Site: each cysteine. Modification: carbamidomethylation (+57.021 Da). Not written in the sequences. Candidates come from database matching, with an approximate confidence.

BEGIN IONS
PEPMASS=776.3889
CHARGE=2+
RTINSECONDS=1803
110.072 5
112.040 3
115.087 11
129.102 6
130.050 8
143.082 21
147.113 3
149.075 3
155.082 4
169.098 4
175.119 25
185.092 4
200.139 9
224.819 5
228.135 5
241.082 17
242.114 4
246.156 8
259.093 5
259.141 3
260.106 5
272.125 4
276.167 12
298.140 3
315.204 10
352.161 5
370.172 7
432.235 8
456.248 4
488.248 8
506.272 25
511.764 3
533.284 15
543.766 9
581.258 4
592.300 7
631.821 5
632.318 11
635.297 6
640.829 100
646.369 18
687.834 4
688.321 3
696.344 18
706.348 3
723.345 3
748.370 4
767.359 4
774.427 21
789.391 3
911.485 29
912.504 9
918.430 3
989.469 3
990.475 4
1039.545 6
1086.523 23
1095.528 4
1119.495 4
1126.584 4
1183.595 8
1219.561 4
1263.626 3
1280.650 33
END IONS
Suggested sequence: AAEPGSQHQLTWAR
Confidence: 99%
Mods: none
Molecular formula: C67H102N22O21
Precursor error: +2.7 ppm
Share of listed intensity explained: 62%
Backbone bonds with an ion: 12 of 13
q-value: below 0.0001
Protein's organism: Streptomyces peucetius
Annotation: 640.829 [y11^2] | 1280.650 [y11] | 911.485 [y7] | 175.119 [y1] | 774.427 [y6] | 143.082 [b2] | 696.344 [y12-H2O^2] | 646.369 [y5] | 533.284 [y4] | 115.087 [a2] | 632.318 [y11-NH3^2] | 246.156 [y2] | 432.235 [y3] | 1183.595 [y10] | 592.300 [y10^2] | 370.172 [internal-PGSQ] | 1039.545 [y8] | 631.821 [y11-H2O^2] | 110.072 [imm. H] | 242.114 [internal-PGS] | 1126.584 [y9] | 155.082 [internal-PG] | 456.248 [y7^2] | 272.125 [b3] | 511.764 [y8-NH3^2] | 1263.626 [y11-NH3] | 298.140 [internal-AEP]

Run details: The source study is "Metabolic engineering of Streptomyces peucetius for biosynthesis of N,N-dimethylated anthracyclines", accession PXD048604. The biological source of the sample is Streptomyces peucetius subsp. caesius. Peptides were produced with trypsin as the protease. Precursors were fragmented using HCD; instrument: Q Exactive HF.